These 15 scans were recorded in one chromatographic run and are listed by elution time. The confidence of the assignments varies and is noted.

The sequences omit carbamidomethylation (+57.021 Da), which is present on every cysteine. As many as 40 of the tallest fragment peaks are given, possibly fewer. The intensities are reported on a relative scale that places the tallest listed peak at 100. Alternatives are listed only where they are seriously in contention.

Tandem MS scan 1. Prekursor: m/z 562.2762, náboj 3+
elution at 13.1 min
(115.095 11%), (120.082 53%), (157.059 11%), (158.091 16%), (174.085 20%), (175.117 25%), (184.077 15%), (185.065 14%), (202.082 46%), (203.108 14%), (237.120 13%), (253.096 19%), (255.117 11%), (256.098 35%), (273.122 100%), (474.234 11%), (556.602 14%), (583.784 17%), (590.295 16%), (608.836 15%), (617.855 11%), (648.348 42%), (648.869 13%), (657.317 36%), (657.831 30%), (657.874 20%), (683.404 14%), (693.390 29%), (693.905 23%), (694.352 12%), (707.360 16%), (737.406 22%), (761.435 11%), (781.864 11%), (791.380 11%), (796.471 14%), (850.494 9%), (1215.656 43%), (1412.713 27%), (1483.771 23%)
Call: NSAVFSNALSS[Phospho]PVRR
How sure: 85%
Alternatives: NSAVFSNALS[Phospho]SPVRR (prob. 10%)
The fragments leave the site open.
Molecular formula: C68H114N23O25P
Explained peaks (top candidate): y1 (175.117), y5 (694.352), y10(2+) (583.784), y11(2+) (657.317), y12 (1412.713), y13 (1483.771), b2 (202.082), b3 (273.122), b8 (791.380), y1-NH3 (158.091), y6-H3PO4 (683.404), y7-H3PO4 (796.471), y11-H3PO4 (1215.656), y12-H3PO4(2+) (657.874), y13-H3PO4(2+) (693.390), b3-NH3 (256.098), a2 (174.085), p-NH3(3+) (556.602), Imm-F (120.082)

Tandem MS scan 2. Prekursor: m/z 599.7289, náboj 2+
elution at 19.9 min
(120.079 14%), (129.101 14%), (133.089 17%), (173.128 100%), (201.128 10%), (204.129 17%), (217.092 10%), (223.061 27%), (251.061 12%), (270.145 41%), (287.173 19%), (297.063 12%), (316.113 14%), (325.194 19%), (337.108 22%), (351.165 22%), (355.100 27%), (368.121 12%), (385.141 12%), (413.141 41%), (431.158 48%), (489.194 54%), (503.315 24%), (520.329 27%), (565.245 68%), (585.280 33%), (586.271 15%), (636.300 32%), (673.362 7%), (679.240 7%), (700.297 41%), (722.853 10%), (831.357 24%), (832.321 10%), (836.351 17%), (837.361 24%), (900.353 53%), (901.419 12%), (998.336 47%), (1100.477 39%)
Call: SLS[Phospho]MDSFM[Oxidation]GK
How sure: 99%
Molecular formula: C46H76N11O20PS2
Explained peaks: y3 (351.165), y5 (585.280), y6 (700.297), y8 (998.336), b3 (368.121), y1-H2O (129.101), y3-CH4SO (287.173), y6-CH4SO (636.300), y8-H3PO4 (900.353), b3-H3PO4 (270.145), a2 (173.128), Imm-F (120.079)

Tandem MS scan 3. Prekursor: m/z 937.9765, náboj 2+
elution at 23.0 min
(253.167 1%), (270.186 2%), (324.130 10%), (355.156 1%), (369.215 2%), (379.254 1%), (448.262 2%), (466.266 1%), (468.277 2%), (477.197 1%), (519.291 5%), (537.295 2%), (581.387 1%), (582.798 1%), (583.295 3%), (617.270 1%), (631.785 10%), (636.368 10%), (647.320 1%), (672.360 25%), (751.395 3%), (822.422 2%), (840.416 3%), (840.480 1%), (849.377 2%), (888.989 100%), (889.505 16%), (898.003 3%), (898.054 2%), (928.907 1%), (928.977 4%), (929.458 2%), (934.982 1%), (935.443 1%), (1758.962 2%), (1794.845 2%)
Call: LRLPTPS[Phospho]PSLSQQQSR
How sure: 30%
Alternatives: LRLPTPSPS[Phospho]LSQQQSR (prob. 10%); LRLPTPSPSLS[Phospho]QQQSR (prob. 10%); LRLPTPSPSLSQQQS[Phospho]R (prob. 5%)
The fragments leave the site open.
Explained peaks (top candidate): b5 (581.387), b2-NH3 (253.167), b9-H3PO4(2+) (466.266), p-H3PO4(2+) (888.989), p-H2O(2+) (928.977), p-NH3(2+) (929.458)

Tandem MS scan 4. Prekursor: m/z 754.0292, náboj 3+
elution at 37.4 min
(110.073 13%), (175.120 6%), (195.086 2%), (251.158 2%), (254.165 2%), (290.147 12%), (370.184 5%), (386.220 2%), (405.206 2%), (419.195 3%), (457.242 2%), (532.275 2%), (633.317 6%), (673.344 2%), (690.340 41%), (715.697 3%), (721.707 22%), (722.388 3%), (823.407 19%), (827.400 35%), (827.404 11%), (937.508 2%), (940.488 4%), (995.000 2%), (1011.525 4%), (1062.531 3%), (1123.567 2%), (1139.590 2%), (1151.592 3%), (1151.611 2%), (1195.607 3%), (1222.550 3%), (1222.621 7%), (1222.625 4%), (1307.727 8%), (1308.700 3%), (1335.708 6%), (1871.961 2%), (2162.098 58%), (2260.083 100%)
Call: S[Phospho]GSRPQLDLSGAAIHGTLEDR
How sure: 60%
Alternatives: SGS[Phospho]RPQLDLSGAAIHGTLEDR (prob. 40%)
The fragments leave the site open.
Explained peaks (top candidate): y1 (175.120), y2 (290.147), y3 (419.195), y4 (532.275), y5 (633.317), y6 (690.340), y7 (827.400), y8 (940.488), y9 (1011.525), y11 (1139.590), y7-H2O(2+) (405.206), b4-H3PO4 (370.184), b8-H3PO4 (823.407), b12-H3PO4 (1151.592), b13-H3PO4 (1222.621), b14-H3PO4 (1335.708), p (2260.083), RP internal (254.165), Imm-H (110.073)

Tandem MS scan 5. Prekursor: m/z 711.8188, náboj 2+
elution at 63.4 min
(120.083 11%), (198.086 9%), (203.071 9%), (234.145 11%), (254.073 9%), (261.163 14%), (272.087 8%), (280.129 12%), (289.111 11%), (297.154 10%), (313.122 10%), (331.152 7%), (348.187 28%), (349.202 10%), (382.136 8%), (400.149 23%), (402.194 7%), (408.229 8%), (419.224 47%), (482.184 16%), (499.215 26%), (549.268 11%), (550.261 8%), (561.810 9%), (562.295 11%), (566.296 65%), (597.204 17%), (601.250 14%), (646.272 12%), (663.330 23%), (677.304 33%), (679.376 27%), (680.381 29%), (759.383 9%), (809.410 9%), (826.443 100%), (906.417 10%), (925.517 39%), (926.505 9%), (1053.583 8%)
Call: SDS[Phospho]QVFLFANSK
How sure: 70%
Alternatives: S[Phospho]DSQVFLFANSK (prob. 25%)
The fragments leave the site open.
Explained peaks (top candidate): y2 (234.145), y3 (348.187), y4 (419.224), y5 (566.296), y6 (679.376), y7 (826.443), y8 (925.517), y9 (1053.583), y4-NH3 (402.194), y5-NH3 (549.268), y7-NH3 (809.410), y10-H3PO4(2+) (561.810), b3-H3PO4 (272.087), b4-H3PO4 (400.149), b5-H3PO4 (499.215), b6-H3PO4 (646.272), FLF internal (408.229), Imm-F (120.083)

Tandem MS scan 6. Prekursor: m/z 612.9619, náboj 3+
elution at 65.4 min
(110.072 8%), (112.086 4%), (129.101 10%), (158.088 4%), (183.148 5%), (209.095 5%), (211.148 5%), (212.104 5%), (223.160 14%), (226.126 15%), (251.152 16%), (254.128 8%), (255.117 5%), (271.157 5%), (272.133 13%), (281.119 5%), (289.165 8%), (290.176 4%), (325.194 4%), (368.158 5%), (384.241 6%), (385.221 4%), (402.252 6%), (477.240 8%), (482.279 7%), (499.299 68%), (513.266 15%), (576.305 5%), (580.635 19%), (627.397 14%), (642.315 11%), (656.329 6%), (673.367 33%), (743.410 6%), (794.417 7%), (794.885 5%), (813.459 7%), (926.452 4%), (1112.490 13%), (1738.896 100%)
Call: RNLEEGGS[Phospho]TADKPINR
How sure: 45%
Alternatives: RNLEEGGST[Phospho]ADKPINR (prob. 30%); RNLEEGGS[Phospho]TADKPLNR (prob. 10%)
Explained peaks (top candidate): y2 (289.165), y3 (402.252), y4 (499.299), y5 (627.397), y7 (813.459), b2 (271.157), b3 (384.241), b5 (642.315), y2-NH3 (272.133), y3-NH3 (385.221), y4-NH3 (482.279), b2-NH3 (254.128), b9-H3PO4 (926.452), b11-H3PO4 (1112.490)

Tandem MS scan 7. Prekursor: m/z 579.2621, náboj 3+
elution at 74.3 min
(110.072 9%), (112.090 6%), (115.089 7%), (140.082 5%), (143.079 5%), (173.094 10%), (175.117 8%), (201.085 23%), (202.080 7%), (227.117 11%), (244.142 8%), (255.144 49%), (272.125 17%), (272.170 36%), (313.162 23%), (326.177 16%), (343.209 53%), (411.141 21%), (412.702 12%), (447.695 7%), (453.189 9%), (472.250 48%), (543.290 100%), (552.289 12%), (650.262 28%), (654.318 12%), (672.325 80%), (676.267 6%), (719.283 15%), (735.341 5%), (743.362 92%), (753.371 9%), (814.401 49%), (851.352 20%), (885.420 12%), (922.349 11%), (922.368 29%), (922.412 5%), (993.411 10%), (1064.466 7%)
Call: SRS[Phospho]PAASNAAAEAEAPR
How sure: 98%
Molecular formula: C66H111N24O29P
Explained peaks: y1 (175.117), y2 (272.170), y3 (343.209), y4 (472.250), y5 (543.290), y6 (672.325), y7 (743.362), y8 (814.401), b2 (244.142), b3 (411.141), b6 (650.262), b8 (851.352), b9 (922.368), b10 (993.411), b11 (1064.466), y2-NH3 (255.144), y3-NH3 (326.177), y6-H2O (654.318), b2-NH3 (227.117), b3-H3PO4 (313.162), b6-H3PO4 (552.289), b7-H2O (719.283), b8-H3PO4 (753.371), b9-H3PO4(2+) (412.702), AA internal (143.079), AE internal (201.085), SN internal (202.080), AAE internal (272.125)

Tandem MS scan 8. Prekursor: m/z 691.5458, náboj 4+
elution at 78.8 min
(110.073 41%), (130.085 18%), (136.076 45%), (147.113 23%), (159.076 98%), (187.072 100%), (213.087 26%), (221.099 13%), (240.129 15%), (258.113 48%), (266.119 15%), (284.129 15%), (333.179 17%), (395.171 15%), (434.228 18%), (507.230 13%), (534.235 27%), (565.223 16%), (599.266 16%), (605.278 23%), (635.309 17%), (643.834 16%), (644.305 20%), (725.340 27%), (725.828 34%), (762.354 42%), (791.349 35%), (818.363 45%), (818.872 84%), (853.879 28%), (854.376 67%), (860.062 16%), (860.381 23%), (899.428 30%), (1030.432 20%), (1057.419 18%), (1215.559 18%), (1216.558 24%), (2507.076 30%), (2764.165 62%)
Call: DAAGQQHT[Phospho]PAAGEYAGTGTHGAEATGEK
How sure: 90%
Molecular formula: C110H168N35O47P
Explained peaks: y1 (147.113), y3 (333.179), y4 (434.228), y8 (762.354), y9 (899.428), y13 (1215.559), y15(2+) (725.340), y17(2+) (818.363), y18(2+) (853.879), b2 (187.072), b3 (258.113), b10 (1057.419), y1-NH3 (130.085), b8-H3PO4 (791.349), b13-H3PO4 (1216.558), b15-H3PO4(2+) (725.828), a2 (159.076), HGAE internal (395.171), Imm-H (110.073), Imm-Y (136.076), y17(2+) isotope (818.872)

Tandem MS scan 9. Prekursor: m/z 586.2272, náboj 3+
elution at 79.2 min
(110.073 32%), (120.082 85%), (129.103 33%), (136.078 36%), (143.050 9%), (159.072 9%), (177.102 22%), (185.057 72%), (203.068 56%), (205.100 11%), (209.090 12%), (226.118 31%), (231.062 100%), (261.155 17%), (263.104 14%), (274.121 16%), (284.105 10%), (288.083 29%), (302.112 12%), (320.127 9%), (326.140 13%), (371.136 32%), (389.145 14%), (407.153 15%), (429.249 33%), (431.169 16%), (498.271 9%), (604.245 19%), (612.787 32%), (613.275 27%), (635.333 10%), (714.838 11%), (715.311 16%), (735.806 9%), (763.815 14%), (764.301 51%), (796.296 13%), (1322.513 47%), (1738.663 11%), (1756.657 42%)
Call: DDGFDSYSHHS[Phospho]PANK
How sure: 90%
Molecular formula: C71H98N21O30P
Explained peaks: y2 (261.155), y4 (429.249), y10(2+) (604.245), y11 (1322.513), y13(2+) (763.815), b2 (231.062), b3 (288.083), y1-H2O (129.103), y5-H3PO4 (498.271), y6-H3PO4 (635.333), a2 (203.068), p (1756.657), GF-CO internal (177.102), GF internal (205.100), FD internal (263.104), DGF internal (320.127), Imm-H (110.073), Imm-F (120.082), Imm-Y (136.078)

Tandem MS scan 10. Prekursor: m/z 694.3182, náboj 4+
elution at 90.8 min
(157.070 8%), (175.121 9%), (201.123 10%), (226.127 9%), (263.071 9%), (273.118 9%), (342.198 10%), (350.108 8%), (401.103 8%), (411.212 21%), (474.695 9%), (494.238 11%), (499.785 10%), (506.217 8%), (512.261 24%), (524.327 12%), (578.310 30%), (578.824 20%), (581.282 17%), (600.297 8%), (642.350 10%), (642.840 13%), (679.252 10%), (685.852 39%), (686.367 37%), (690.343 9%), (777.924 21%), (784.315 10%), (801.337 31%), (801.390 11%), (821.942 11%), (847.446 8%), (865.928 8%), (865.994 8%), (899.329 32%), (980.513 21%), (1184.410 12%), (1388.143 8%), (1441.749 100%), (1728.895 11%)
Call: RNAS[Phospho]TSSDM[Oxidation]SSLASQGTPSNSAPLRR
How sure: 60%
Alternatives: RNASTS[Phospho]SDM[Oxidation]SSLASQGTPSNSAPLRR (prob. 15%); RNAST[Phospho]SSDM[Oxidation]SSLASQGTPSNSAPLRR (prob. 10%); RNASTSS[Phospho]DM[Oxidation]SSLASQGTPSNSAPLRR (prob. 5%)
The fragments leave the site open.
Explained peaks (top candidate): y1 (175.121), y11(2+) (578.310), y12(2+) (642.350), y13(2+) (685.852), y14 (1441.749), y15(2+) (777.924), y17 (1728.895), b8 (899.329), y4-NH3 (524.327), y9-NH3 (980.513), b4-H3PO4 (411.212), b5-H3PO4 (512.261), b6-H2O (679.252), b8-H3PO4 (801.337), b9-H3PO4(2+) (474.695), SL internal (201.123), DM[Oxidation] internal (263.071), SQG internal (273.118)

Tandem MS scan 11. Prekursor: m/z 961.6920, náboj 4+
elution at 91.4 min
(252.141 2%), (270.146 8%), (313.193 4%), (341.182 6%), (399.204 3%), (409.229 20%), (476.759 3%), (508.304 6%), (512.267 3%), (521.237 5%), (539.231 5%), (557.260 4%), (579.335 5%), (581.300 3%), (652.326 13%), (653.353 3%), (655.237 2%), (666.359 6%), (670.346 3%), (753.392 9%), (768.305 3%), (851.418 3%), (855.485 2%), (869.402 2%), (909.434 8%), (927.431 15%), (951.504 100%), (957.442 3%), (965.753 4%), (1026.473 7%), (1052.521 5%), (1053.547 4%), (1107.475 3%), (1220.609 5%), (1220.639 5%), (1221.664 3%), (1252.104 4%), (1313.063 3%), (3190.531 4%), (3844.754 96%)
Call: ASS[Phospho]LSELGFDAGGASSGFFRPVADGCPATPTSSAVPHR
How sure: 35%
Alternatives: AS[Phospho]SLSELGFDAGGASSGFFRPVADGCPATPTSSAVPHR (prob. 35%); ASSLS[Phospho]ELGFDAGGASSGFFRPVADGCPATPTSSAVPHR (prob. 15%)
The fragments leave the site open.
Explained peaks (top candidate): y3 (409.229), y4 (508.304), y5 (579.335), y6 (666.359), y7 (753.392), y9 (951.504), y12 (1220.639), b6 (655.237), b7 (768.305), b4-H3PO4 (341.182), b6-H3PO4 (557.260), b7-H3PO4 (670.346), p-NH3(4+) (957.442), PAT internal (270.146)

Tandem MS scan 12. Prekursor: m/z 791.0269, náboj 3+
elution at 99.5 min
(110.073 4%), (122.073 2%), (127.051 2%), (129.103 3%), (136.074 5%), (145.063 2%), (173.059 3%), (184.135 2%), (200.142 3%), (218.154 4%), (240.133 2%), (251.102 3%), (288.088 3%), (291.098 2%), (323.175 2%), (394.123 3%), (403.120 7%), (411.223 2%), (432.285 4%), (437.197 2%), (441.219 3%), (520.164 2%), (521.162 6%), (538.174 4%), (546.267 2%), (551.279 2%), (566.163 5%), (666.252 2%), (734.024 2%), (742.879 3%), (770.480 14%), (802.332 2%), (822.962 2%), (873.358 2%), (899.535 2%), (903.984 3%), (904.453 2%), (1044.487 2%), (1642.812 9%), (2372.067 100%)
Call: GDDDYYGGHGQGHNQPAAVTLAK
How sure: 90%
Molecular formula: C101H147N31O36
Explained peaks: y2 (218.154), y4 (432.285), y8 (770.480), y17 (1642.812), b2 (173.059), b3 (288.088), b4 (403.120), b5 (566.163), y1-H2O (129.103), y2-H2O (200.142), a2 (145.063), Imm-H (110.073), Imm-Y (136.074)

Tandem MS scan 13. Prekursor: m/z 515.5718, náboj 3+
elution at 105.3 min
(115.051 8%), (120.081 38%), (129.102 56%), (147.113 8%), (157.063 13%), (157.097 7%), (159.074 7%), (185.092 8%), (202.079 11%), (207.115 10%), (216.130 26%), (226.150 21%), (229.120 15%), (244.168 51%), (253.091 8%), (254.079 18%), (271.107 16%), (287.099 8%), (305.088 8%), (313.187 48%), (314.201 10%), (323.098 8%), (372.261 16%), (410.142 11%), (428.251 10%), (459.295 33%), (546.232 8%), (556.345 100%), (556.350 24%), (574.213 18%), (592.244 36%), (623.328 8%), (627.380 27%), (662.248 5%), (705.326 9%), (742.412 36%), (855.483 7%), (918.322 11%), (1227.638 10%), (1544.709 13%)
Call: SNS[Phospho]SSFLDAPSKPK
How sure: 60%
Alternatives: SNSSS[Phospho]FLDAPSKPK (prob. 20%); SNSS[Phospho]SFLDAPSKPK (prob. 20%)
The fragments leave the site open.
Explained peaks (top candidate): y1 (147.113), y2 (244.168), y3 (372.261), y4 (459.295), y5 (556.345), y6 (627.380), y6(2+) (314.201), y7 (742.412), y8 (855.483), y8(2+) (428.251), b2 (202.079), b8 (918.322), y1-H2O (129.102), y12-H3PO4(2+) (623.328), b3-H3PO4 (271.107), b6-H3PO4 (592.244), b7-H3PO4 (705.326), p (1544.709), PS-CO internal (157.097), PS internal (185.092), LD internal (229.120), PSK internal (313.187), Imm-F (120.081)

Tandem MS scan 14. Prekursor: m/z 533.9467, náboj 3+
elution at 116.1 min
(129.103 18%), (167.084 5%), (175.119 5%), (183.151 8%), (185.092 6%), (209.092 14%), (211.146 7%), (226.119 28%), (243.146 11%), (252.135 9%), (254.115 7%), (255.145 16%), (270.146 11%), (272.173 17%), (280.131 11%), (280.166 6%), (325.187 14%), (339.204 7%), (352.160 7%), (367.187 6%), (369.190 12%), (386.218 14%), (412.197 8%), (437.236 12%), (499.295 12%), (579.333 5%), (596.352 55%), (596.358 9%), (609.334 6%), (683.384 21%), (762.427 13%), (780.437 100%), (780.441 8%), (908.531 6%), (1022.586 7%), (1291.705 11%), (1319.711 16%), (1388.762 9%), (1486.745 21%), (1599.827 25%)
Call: IPS[Phospho]SINKPSPINPR
How sure: 65%
Alternatives: IPSS[Phospho]INKPSPINPR (prob. 35%)
The fragments leave the site open.
Explained peaks (top candidate): y1 (175.119), y2 (272.173), y3 (386.218), y4 (499.295), y5 (596.352), y6 (683.384), y7 (780.437), y8 (908.531), y9 (1022.586), y13 (1486.745), b2 (211.146), y2-NH3 (255.145), y3-NH3 (369.190), y7-H2O (762.427), y12-H3PO4 (1291.705), y13-H3PO4 (1388.762), b3-H3PO4 (280.166), a2 (183.151), p (1599.827), PS internal (185.092), NK internal (243.146), PIN internal (325.187)

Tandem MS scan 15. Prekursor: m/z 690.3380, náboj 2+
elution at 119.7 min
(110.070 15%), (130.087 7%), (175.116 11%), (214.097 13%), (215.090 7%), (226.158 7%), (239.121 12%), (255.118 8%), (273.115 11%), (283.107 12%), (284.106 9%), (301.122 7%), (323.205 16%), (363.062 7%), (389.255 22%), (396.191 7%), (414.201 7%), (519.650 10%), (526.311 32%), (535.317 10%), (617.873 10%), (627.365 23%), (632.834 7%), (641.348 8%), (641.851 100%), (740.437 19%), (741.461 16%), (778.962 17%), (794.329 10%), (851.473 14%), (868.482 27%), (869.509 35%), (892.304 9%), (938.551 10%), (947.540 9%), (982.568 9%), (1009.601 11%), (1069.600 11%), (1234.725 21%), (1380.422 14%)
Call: S[Phospho]GSSLQLTHTLR
How sure: 45%
Alternatives: SGSS[Phospho]LQLTHTLR (prob. 30%); SGS[Phospho]SLQLTHTLR (prob. 25%)
The fragments leave the site open.
Explained peaks (top candidate): y1 (175.116), y3 (389.255), y4 (526.311), y5 (627.365), y6 (740.437), y7-NH3 (851.473), b5-H3PO4 (414.201), p-H3PO4(2+) (641.348), Imm-H (110.070)

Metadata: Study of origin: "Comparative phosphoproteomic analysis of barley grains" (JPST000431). The study asks how abscisic acid signalling through protein phosphorylation changes during after-ripening, when barley seed dormancy is lost. Phosphoproteomes of embryos from barley grains were compared. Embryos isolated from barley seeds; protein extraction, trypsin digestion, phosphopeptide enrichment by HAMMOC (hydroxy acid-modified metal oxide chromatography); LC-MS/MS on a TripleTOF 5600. Digestion: trypsin. Analysis was carried out on TripleTOF 5600.